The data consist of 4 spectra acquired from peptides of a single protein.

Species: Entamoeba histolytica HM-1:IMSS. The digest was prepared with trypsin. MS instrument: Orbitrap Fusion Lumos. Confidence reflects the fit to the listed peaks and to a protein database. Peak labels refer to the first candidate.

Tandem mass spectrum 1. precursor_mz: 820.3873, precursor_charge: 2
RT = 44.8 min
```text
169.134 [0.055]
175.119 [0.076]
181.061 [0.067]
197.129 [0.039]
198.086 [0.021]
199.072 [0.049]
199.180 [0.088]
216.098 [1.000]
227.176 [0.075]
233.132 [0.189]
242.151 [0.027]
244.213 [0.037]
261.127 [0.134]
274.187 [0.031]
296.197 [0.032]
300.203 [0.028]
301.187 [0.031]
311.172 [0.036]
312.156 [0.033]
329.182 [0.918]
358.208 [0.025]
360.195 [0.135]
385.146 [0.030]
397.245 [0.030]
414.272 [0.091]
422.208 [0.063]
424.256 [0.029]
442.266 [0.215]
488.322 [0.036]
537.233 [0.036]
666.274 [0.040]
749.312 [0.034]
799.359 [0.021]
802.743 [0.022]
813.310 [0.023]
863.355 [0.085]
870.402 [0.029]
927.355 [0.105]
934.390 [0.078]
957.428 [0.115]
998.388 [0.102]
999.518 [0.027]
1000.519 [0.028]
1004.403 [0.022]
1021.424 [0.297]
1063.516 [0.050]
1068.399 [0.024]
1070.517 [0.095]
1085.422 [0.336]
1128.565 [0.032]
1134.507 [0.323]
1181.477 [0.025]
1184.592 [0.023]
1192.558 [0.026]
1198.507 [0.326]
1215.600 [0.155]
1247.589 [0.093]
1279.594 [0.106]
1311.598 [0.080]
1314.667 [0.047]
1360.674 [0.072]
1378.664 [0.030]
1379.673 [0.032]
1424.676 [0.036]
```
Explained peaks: y_3 +M(ox)QK (422.208) | y_4 +D (537.233) | y_5 +E (666.274) | y_6 +M(ox) (813.310) | y_7 +N (927.355) | y_8 +A (998.388) | y_9 +S (1085.422) | y_10 +I (1198.507) | y_11 +I (1311.598) | y_12 +L (1424.676) | b_2 +SQ (216.098) | b_3 +L (329.182) | b_4 +I (442.266) | y_3-64 (358.208) | y_6-64 (749.312) | y_7-64 (863.355) | y_8-64 (934.390) | y_9-64 (1021.424) | y_9-17 (1068.399) | y_10-64 (1134.507) | y_10-17 (1181.477) | y_11-64 (1247.589) | y_12-64 (1360.674) | b_2-18 (198.086) | b_2-17 (199.072) | b_3-18 (311.172) | b_3-17 (312.156) | b_4-18 (424.256) | a_3 (301.187) | a_4 (414.272) | int LI-28 (199.180) | int LI (227.176) | int QL (242.151)
Hits:
1) SQLIISANM(ox)EDM(ox)QK (99%)
Probable second peptide in the scan: M(ox)LVSENEM(ox)NATIVR/2 at m/z 819.90, with y_1 (175.119) | b_2 (261.127) | y_2 (274.187) | b_3 (360.195) | y_4 (488.322) | y_9 (1063.516) | y_10 (1192.558) | y_11 (1279.594) | y_12 (1378.664)

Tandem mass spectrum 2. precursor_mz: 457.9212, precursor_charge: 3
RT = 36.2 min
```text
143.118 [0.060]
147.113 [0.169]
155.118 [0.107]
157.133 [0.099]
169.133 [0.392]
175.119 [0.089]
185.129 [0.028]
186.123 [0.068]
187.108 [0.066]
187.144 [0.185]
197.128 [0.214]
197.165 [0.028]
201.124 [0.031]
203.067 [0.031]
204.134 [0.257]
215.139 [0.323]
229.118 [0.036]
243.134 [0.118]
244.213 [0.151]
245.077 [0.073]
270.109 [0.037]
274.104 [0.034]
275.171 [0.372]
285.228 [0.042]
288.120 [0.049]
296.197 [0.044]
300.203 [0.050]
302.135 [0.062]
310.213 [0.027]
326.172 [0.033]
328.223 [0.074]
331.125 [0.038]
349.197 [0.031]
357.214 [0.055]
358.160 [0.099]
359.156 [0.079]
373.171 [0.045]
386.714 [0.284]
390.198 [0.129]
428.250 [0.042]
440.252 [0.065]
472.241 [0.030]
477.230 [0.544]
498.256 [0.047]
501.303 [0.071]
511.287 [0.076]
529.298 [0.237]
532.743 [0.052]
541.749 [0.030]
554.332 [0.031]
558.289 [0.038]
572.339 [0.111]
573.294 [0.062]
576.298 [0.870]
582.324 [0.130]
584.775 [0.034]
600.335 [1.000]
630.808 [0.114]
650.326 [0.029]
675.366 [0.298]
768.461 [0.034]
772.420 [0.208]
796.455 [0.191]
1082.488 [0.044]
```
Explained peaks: y_1 +K (147.113) | y_2 +G (204.134) | y_3 +A (275.171) | y_4 +D (390.198) | y_5 +S (477.230) | y_6 +V (576.298) | y_7 +V (675.366) | y_8 +P (772.420) | y_8^2+ (386.714) | b_3 +KLD (357.214) | b_5 +TA (529.298) | b_6 +A (600.335) | b_7^2+ +P (349.197) | b_8 +V (796.455) | y_2-18 (186.123) | y_2-17 (187.108) | y_4-17 (373.171) | y_6-18 (558.289) | b_4-18 (440.252) | b_5-18 (511.287) | b_6-18 (582.324) | a_5 (501.303) | a_6 (572.339) | a_8 (768.461) | int PV-28 (169.133) | int PV (197.128) | int LD-28 (201.124) | int SD (203.067) | int LD (229.118) | int DTA-18 (270.109) | int SDA (274.104) | int DTA (288.120) | int PVV (296.197) | int VSD (302.135) | int SDAG (331.125) | int DTAA (359.156) | int PVVSD (498.256)
Hits:
1) KLDTAAPVVSDAGK (99%)

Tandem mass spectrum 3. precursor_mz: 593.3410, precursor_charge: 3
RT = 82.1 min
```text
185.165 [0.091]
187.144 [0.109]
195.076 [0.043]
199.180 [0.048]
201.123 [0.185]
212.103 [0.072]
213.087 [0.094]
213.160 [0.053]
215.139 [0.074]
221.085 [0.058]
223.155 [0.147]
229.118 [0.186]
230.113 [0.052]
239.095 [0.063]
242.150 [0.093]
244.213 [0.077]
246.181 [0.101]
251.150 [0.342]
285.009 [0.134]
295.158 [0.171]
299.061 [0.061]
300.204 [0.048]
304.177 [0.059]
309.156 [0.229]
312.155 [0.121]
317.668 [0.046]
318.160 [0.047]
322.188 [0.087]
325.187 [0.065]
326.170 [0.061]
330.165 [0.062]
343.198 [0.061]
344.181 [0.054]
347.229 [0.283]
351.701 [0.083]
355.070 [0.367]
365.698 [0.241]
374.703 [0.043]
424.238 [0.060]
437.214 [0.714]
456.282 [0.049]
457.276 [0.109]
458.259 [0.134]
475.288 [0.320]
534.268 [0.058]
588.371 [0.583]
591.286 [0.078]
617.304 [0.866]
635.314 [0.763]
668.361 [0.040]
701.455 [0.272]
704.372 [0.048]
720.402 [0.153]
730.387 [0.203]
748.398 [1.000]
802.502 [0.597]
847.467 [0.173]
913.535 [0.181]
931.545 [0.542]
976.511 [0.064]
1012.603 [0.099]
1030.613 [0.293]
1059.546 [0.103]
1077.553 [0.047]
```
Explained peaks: y_2 +VK (246.181) | y_3 +T (347.229) | y_4 +Q (475.288) | y_5 +I (588.371) | y_6 +L (701.455) | y_7 +T (802.502) | y_8 +E (931.545) | y_9 +V (1030.613) | b_2 +HL (251.150) | b_3 +A (322.188) | b_4 +D (437.214) | b_5 +P (534.268) | b_6 +T (635.314) | b_6^2+ (318.160) | b_7 +I (748.398) | b_7^2+ (374.703) | b_8 +V (847.467) | b_8^2+ (424.238) | b_9 +E (976.511) | b_10 +T (1077.553) | y_4-18 (457.276) | y_4-17 (458.259) | y_8-18 (913.535) | y_9-18 (1012.603) | y_13-17^2+ (720.402) | b_3-18 (304.177) | b_6-18 (617.304) | b_6-18^2+ (309.156) | b_7-18 (730.387) | b_7-18^2+ (365.698) | b_10-18 (1059.546) | a_2 (223.155) | int IV-28 (185.165) | int TI-28 (187.144) | int TV (201.123) | int QT-18 (212.103) | int DP (213.087) | int IV (213.160) | int TI (215.139) | int VE (229.118) | int QT (230.113) | int IQ (242.150) | int VET-18 (312.155) | int IQT-18 (325.187) | int ETL-18 (326.170) | int VET (330.165) | int IQT (343.198) | int ETL (344.181) | int TLIQ (456.282)
Hits:
1) HLADPTIVETLIQTVK (99%)

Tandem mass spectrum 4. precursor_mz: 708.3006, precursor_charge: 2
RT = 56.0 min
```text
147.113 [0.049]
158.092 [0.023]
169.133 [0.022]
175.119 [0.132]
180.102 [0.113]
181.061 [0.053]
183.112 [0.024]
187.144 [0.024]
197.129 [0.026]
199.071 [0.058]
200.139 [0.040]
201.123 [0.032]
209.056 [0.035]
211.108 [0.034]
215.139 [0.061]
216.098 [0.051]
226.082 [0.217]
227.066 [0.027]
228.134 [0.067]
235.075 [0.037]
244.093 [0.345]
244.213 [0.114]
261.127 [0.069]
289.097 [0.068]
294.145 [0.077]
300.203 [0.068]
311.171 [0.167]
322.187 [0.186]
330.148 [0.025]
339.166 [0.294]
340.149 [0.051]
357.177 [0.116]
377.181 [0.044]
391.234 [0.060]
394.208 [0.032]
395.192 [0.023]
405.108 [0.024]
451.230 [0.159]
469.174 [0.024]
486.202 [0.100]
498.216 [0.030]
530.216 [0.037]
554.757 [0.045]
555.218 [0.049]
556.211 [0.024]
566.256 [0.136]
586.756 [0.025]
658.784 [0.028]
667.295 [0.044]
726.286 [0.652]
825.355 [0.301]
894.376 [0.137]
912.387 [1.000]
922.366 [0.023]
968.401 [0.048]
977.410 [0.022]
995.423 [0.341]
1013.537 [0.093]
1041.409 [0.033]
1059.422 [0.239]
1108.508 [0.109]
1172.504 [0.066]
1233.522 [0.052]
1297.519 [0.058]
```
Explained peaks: y_1 +R (175.119) | y_2 +F (322.187) | y_3 +E (451.230) | y_4 +D (566.256) | y_5 +C(cam) (726.286) | y_6 +V (825.355) | y_7 +S (912.387) | y_8 +M(ox) (1059.422) | y_8^2+ (530.216) | y_9 +L (1172.504) | y_9^2+ (586.756) | b_2 +EN (244.093) | b_3 +L (357.177) | y_1-17 (158.092) | y_7-18 (894.376) | y_8-64 (995.423) | y_8-18 (1041.409) | y_8-64^2+ (498.216) | y_9-64 (1108.508) | y_9-64^2+ (554.757) | b_2-18 (226.082) | b_2-17 (227.066) | b_3-18 (339.166) | b_3-17 (340.149) | b_4-18 (486.202) | a_2 (216.098) | int NL-28 (200.139) | int NL (228.134) | int M(ox)S (235.075) | int LM(ox) (261.127) | int C(cam)DE (405.108)
Hits:
1) ENLM(ox)SVC(cam)DEFR (99%)

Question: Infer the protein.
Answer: WH2 domain-containing protein (EHI_016130, C4MAN6).

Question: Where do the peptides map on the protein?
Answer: ENLMSVCDEFR (98-108), SQLIISANMEDMQK (221-234), HLADPTIVETLIQTVK (280-295), KLDTAAPVVSDAGK (463-476).

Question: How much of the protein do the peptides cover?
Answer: The peptides cover 55 of the 510 residues, i.e. 11%.